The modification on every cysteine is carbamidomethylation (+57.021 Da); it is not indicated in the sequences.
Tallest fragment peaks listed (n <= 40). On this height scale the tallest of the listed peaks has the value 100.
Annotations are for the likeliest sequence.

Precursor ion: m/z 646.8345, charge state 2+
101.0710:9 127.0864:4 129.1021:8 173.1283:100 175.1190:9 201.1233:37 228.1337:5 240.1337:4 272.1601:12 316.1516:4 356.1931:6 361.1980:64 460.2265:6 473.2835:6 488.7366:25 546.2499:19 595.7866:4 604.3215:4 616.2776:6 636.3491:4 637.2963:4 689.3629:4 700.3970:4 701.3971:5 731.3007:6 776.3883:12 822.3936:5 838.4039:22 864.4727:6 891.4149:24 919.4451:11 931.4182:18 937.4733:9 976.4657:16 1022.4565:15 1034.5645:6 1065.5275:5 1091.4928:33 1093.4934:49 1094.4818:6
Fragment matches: y1 175.1190, y5 636.3491, y7 838.4039, y8 937.4733, y9 1065.5275, b2 228.1337, b3 356.1931, Q immonium 101.0710
Hits:
* LNQVSDVQAYR [good, 90%]
Mods: none | Molecular formula: C55H89N17O19 | Monoisotopic mass: 1291.6521 Da | Matched intensity: 12% | Bond coverage: 5 of 10 | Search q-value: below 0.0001 | Source protein: Cytosine-specific methyltransferase (dcm, A0AAQ0LR12) | Location: 396-406 | Precursor neutral mass: 1291.654 Da | Residues whose order the peaks leave open: L1-N2, S5-D6, V7-Y10

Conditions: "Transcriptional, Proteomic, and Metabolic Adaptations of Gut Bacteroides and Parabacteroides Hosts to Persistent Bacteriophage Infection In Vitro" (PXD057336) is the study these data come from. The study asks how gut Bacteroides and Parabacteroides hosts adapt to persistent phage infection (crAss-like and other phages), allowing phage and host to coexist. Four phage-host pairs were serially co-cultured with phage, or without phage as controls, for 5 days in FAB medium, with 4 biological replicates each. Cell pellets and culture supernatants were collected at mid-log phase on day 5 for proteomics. Protein cleavage by trypsin. Tandem mass spectra were obtained on Orbitrap Exploris 480 by means of HCD fragmentation.